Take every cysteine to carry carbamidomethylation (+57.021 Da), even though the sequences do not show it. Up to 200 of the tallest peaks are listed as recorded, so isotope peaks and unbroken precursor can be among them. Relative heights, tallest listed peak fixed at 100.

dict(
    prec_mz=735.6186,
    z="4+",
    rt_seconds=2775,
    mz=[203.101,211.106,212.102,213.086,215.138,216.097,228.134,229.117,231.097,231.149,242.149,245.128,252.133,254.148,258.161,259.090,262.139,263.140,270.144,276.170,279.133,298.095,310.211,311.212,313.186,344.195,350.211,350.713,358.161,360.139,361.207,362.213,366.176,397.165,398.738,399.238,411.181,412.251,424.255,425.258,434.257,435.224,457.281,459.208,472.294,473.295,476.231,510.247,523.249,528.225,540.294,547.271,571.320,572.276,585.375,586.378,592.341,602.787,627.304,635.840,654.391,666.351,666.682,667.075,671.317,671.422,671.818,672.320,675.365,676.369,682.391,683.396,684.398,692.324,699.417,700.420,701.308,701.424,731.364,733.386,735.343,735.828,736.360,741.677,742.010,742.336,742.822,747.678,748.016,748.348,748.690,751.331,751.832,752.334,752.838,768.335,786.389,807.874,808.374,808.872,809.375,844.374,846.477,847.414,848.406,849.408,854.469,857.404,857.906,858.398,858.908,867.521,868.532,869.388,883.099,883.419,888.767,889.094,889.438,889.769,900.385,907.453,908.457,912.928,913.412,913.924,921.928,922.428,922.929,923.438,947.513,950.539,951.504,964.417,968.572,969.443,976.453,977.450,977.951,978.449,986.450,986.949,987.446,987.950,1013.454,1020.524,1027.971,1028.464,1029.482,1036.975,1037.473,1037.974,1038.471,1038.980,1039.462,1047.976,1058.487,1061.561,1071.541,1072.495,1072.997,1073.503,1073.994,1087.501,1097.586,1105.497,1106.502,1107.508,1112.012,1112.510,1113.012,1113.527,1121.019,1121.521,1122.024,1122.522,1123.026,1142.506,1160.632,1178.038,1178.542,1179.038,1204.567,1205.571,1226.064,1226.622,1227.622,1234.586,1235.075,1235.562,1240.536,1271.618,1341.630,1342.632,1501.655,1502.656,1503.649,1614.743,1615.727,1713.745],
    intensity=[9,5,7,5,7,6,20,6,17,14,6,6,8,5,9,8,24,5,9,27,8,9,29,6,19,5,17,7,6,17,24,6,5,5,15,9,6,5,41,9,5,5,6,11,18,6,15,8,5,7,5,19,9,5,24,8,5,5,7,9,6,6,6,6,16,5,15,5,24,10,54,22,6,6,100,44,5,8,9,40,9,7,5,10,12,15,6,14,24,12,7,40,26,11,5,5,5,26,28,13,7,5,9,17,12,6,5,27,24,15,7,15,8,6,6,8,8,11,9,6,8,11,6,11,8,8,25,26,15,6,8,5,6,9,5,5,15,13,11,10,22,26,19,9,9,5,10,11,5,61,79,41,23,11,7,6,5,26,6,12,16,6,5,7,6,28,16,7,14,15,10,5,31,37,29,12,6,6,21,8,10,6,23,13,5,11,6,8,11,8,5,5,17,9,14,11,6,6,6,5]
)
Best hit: KFPVLNPATEEVICHVEEGDKADVDK
Assignment confidence: high, 99%
Chemical formula: C128H203N33O44S
Calculated monoisotopic mass: 2938.4382 Da
Error: +2.4 ppm
Cleavages seen: 21 of 25
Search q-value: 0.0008
Interpreted peaks:
262.139  y2
361.207  y3
476.231  y4
547.271  y5
675.365  y6
847.414  y8
976.453  y9
1105.497  y10
1204.567  y11
602.787  y11 2+
1341.630  y12
671.317  y12 2+
1501.655  y13
751.331  y13 2+
1614.743  y14
807.874  y14 2+
857.404  y15 2+
921.928  y16 2+
986.450  y17 2+
1036.975  y18 2+
1072.495  y19 2+
1121.019  y20 2+
747.678  y20 3+
1178.038  y21 2+
1234.586  y22 2+
888.767  y24 3+
276.170  b2
472.294  b4
585.375  b5
699.417  b6
350.211  b6 2+
398.738  b7 2+
434.257  b8 2+
1097.586  b10
459.208  y4-NH3
742.822  y13-NH3 2+
848.406  y15-H2O 2+
912.928  y16-H2O 2+
913.412  y16-NH3 2+
1027.971  y18-H2O 2+
1112.012  y20-H2O 2+
1226.064  y22-NH3 2+
258.161  b2-H2O
228.134  b4-NH3 2+
682.391  b6-NH3
950.539  b9-H2O
540.294  b10-H2O 2+
671.422  a6
731.364  p-NH3 4+
203.101  internal-TE-CO
211.106  internal-EV-H2O
212.102  internal-NP
213.086  internal-TE-H2O
229.117  internal-EV
231.097  internal-TE
245.128  internal-FP
252.133  internal-PAT-H2O
259.090  internal-EE
270.144  internal-PAT
298.095  internal-CH
310.211  internal-PVL
344.195  internal-FPV
358.161  internal-EEV
360.139  internal-TEE
366.176  internal-HVE
397.165  internal-CHV
411.181  internal-ICH
424.255  internal-PVLN
457.281  internal-FPVL
510.247  internal-VICH
528.225  internal-PATEE
592.341  internal-PVLNPA
263.140  y2 isotope
311.212  internal-PVL isotope
350.713  b6 2+ isotope
362.213  y3 isotope
399.238  b7 2+ isotope
425.258  internal-PVLN isotope
473.295  b4 isotope
586.378  b5 isotope
671.818  y12 2+ isotope
672.320  y12 2+ 2nd isotope
676.369  y6 isotope
683.396  b6-NH3 isotope
684.398  b6-NH3 2nd isotope
700.420  b6 isotope
701.424  b6 2nd isotope
748.016  y20 3+ isotope
748.348  y20 3+ 2nd isotope
751.832  y13 2+ isotope
752.334  y13 2+ 2nd isotope
752.838  y13 2+ 3rd isotope
808.374  y14 2+ isotope
808.872  y14 2+ 2nd isotope
809.375  y14 2+ 3rd isotope
857.906  y15 2+ isotope
889.094  y24 3+ isotope
922.428  y16 2+ isotope
922.929  y16 2+ 2nd isotope
923.438  y16 2+ 3rd isotope
977.450  y9 isotope
978.449  y9 2nd isotope
986.949  y17 2+ isotope
987.446  y17 2+ 2nd isotope
987.950  y17 2+ 3rd isotope
1037.473  y18 2+ isotope
1037.974  y18 2+ 2nd isotope
1038.471  y18 2+ 3rd isotope
1072.997  y19 2+ isotope
1073.503  y19 2+ 2nd isotope
1106.502  y10 isotope
1107.508  y10 2nd isotope
1112.510  y20-H2O 2+ isotope
1113.012  y20-H2O 2+ 2nd isotope
1121.521  y20 2+ isotope
1122.024  y20 2+ 2nd isotope
1122.522  y20 2+ 3rd isotope
1178.542  y21 2+ isotope
1179.038  y21 2+ 2nd isotope
1205.571  y11 isotope
1342.632  y12 isotope
1502.656  y13 isotope
1503.649  y13 2nd isotope

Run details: Sample conditions: genotype: wild type; material: liver. The enzyme used for digestion was trypsin. The experiment used HCD for fragmentation.